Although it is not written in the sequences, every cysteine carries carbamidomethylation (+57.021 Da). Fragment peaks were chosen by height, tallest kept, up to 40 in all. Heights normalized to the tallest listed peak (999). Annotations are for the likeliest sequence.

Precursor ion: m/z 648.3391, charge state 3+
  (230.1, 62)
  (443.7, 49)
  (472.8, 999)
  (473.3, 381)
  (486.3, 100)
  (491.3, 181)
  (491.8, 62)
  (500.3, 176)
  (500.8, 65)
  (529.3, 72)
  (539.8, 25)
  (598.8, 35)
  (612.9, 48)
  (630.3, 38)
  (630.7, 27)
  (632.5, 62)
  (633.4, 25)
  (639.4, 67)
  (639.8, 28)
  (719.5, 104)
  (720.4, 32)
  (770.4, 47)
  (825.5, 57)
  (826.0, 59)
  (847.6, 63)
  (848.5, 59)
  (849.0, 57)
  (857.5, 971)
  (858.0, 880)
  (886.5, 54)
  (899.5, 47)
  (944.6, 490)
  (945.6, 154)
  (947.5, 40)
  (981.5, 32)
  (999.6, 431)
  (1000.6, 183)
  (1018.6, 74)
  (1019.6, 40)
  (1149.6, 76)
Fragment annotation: 230.1 [b_2], 443.7 [b_8(2+)], 472.8 [y_8(2+)], 491.3 [b_9-H2O(2+)], 500.3 [b_9(2+)], 529.3 [y_9(2+)], 612.9 [b_11(2+)], 632.5 [y_5], 633.4 [y_5 M+1], 719.5 [y_6], 720.4 [y_6 M+1], 825.5 [b_15(2+)], 847.6 [y_7], 857.5 [y_15(2+)], 886.5 [b_8], 944.6 [y_8], 945.6 [y_8 M+1], 981.5 [b_9-H2O], 999.6 [b_9], 1000.6 [b_9 M+1]
Suggested sequence: TQPGHFFALPQSPQIFK
ID confidence: fairly high, 90%
Modifications: none
Intensity explained: 66%
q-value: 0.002

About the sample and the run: The sample comes from Acidithiobacillus caldus. The sample: material: planktonic cells. Protein cleavage by trypsin. Instrument for these spectra: LTQ Orbitrap Elite. Low-resolution MS/MS; allow 0.5 m/z on fragment masses.